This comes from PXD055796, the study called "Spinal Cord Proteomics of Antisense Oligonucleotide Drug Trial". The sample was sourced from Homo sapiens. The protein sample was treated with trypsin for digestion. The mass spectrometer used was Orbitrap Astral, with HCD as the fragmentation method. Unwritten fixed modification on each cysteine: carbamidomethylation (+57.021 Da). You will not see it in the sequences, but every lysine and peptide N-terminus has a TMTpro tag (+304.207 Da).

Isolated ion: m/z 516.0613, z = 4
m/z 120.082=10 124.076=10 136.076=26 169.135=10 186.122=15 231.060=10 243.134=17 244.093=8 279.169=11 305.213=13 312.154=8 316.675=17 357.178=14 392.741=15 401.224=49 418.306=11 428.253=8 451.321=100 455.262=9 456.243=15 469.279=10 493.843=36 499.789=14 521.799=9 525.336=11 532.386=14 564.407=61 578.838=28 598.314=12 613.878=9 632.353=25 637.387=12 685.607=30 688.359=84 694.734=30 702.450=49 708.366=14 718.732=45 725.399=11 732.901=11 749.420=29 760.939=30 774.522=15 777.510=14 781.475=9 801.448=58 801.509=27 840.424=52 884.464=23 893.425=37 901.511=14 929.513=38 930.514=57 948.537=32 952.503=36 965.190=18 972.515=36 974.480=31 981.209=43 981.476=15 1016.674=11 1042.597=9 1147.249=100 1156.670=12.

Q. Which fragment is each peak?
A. 451.32 is y1 +K; 564.41 is y2 +I; 777.51 is y4 +NV; 688.36 is b3 +YYG; 801.45 is b4 +L; 929.51 is b5 +Q; 1042.60 is b6 +I; 901.51 is a5; 357.18 is int(LEN); 456.24 is int(LENV); 136.08 is immonium Y; 305.21 is intact tag

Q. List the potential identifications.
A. YYGLQILENVIK (99%)